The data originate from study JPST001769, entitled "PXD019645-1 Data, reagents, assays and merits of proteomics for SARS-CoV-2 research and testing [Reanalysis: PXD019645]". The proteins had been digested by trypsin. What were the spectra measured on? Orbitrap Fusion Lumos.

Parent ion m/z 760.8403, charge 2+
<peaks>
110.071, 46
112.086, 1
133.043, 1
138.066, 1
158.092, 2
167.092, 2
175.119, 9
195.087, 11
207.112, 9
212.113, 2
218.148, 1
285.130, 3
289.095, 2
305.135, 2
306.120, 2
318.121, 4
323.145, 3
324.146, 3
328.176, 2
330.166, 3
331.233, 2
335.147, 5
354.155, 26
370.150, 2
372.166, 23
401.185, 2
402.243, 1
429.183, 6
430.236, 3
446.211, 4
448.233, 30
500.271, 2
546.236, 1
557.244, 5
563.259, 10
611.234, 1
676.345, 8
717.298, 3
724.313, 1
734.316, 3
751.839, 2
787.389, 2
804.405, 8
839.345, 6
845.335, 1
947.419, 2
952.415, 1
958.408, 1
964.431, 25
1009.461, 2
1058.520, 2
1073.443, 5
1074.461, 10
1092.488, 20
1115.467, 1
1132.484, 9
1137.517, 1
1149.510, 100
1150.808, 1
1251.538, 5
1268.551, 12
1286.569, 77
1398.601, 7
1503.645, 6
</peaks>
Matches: {"SFHGQC(cam)QLDLC(cam)R": 0.99}
Mods: carbamidomethylation on C6 and carbamidomethylation on C11
Theoretical neutral mass: 1519.6660 Da
Precursor error: +0.0 ppm
Share of listed intensity explained: 84%
Neutral mass: 1519.666 Da
What each peak is:
<peaks>
110.071, 46 [imm(H)]
112.086, 1 [imm(R-NH3)]
133.043, 1 [imm(C(cam))]
138.066, 1 [n/a]
158.092, 2 [y1-NH3]
167.092, 2 [int. HG-CO]
175.119, 9 [y1]
195.087, 11 [int. HG]
207.112, 9 [a2]
212.113, 2 [n/a]
218.148, 1 [n/a]
285.130, 3 [n/a]
289.095, 2 [int. QC(cam)]
305.135, 2 [n/a]
306.120, 2 [n/a]
318.121, 4 [y2-NH3]
323.145, 3 [int. HGQ]
324.146, 3 [n/a]
328.176, 2 [n/a]
330.166, 3 [n/a]
331.233, 2 [n/a]
335.147, 5 [y2]
354.155, 26 [b3-H2O]
370.150, 2 [n/a]
372.166, 23 [b3]
401.185, 2 [n/a]
402.243, 1 [n/a]
429.183, 6 [b4]
430.236, 3 [n/a]
446.211, 4 [n/a]
448.233, 30 [y3]
500.271, 2 [n/a]
546.236, 1 [y4-NH3]
557.244, 5 [b5]
563.259, 10 [y4]
611.234, 1 [n/a]
676.345, 8 [y5]
717.298, 3 [n/a]
724.313, 1 [n/a]
734.316, 3 [n/a]
751.839, 2 [p-H2O++]
787.389, 2 [n/a]
804.405, 8 [y6]
839.345, 6 [n/a]
845.335, 1 [b7]
947.419, 2 [n/a]
952.415, 1 [n/a]
958.408, 1 [b8]
964.431, 25 [y7]
1009.461, 2 [n/a]
1058.520, 2 [n/a]
1073.443, 5 [b9]
1074.461, 10 [n/a]
1092.488, 20 [y8]
1115.467, 1 [n/a]
1132.484, 9 [y9-NH3]
1137.517, 1 [n/a]
1149.510, 100 [y9]
1150.808, 1 [n/a]
1251.538, 5 [n/a]
1268.551, 12 [y10-H2O]
1286.569, 77 [y10]
1398.601, 7 [n/a]
1503.645, 6 [n/a]
</peaks>